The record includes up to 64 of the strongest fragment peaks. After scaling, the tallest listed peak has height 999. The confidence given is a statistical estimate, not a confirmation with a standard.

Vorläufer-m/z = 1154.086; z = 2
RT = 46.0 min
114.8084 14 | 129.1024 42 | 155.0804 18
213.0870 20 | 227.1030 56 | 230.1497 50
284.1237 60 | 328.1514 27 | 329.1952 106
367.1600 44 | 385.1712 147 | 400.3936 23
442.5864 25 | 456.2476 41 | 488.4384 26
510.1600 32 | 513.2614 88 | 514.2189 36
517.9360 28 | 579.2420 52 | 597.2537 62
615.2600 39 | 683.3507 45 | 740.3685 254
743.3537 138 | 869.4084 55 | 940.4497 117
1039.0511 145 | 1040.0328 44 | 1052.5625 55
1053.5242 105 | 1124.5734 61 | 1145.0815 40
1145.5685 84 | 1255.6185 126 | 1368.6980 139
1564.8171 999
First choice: TEGPETKPVLMALAEGPGAEGPR (prob. 0.98)
Modified residues: none; Explained intensity: 89%; Neutral mass: 2306.157 Da
Assignments: 329.20 y3, 683.35 y7, 740.37 y8, 869.41 y9, 940.45 y10, 1053.52 y11, 1124.57 y12, 1255.62 y13, 1368.70 y14, 1564.82 y16, 1039.05 y21^2, 385.17 b4, 514.22 b5, 615.26 b6, 743.35 b7, 1052.56 b10, 213.09 b2-H2O, 367.16 b4-H2O, 597.25 b6-H2O, 1145.08 p-H2O^2, 1145.57 p-NH3^2, 155.08 int. GP, 227.10 int. PE, 230.15 int. TK, 284.12 int. EGP, 328.15 int. PET, 456.25 int. PETK

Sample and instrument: Source species: Homo sapiens. MS/MS fragmentation: HCD.